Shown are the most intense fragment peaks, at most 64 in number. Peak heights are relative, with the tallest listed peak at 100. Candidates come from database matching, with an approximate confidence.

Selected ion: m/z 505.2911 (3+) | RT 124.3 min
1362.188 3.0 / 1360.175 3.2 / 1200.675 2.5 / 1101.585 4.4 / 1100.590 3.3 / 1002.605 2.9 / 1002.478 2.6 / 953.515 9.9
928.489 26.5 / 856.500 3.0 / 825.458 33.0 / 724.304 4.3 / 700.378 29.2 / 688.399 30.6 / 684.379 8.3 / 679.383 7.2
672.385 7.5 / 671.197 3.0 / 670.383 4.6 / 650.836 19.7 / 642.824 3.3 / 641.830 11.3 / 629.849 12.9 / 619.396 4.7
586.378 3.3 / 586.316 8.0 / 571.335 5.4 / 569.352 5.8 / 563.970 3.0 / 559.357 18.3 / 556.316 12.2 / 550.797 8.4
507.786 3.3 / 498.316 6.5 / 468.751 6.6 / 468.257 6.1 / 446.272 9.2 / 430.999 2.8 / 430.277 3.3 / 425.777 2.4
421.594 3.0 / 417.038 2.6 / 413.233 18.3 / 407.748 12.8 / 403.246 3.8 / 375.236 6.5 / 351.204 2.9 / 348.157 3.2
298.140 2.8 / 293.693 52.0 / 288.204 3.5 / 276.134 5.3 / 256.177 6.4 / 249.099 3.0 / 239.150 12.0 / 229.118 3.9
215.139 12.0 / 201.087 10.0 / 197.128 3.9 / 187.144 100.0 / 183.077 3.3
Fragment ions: 239.150 b2-NH3 | 256.177 b2 | 293.693 y5²⁺ | 298.140 internal-PAE | 351.204 y6²⁺ | 403.246 b3 | 407.748 y7²⁺ | 498.316 y4-NH3 | 507.786 y9²⁺ | 556.316 y10²⁺ | 569.352 y5-NH3 | 571.335 b5 | 586.378 y5 | 629.849 y11²⁺ | 670.383 b12²⁺ | 672.385 a6 | 684.379 y6-NH3 | 700.378 b6 | 928.489 b8
Top candidate: VRFPAELDAAIRR
Confidence: 0.99
Modifications: none
Monoisotopic mass: 1512.8525 Da
Bonds covered: 8 of 12
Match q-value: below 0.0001
From protein: Ferrous iron transport protein B (feoB-1, Q8KBP3)
Residues: 192-204
Precursor neutral mass: 1512.851 Da
Probably co-isolated: TIEAFQHELASIR [z=3] - 215.139 b2 | 288.204 y2 | 375.236 y3 | 446.272 y4 | 559.357 y5 | 688.399 y6 | 825.458 y7 | 953.515 y8 | 1100.590 y9

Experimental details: This sample is of Chlorobaculum tepidum TLS origin. Sample details: material: whole cell lysate; time: 40 hours post incubation. enzyme=trypsin. Fragmentation type: HCD.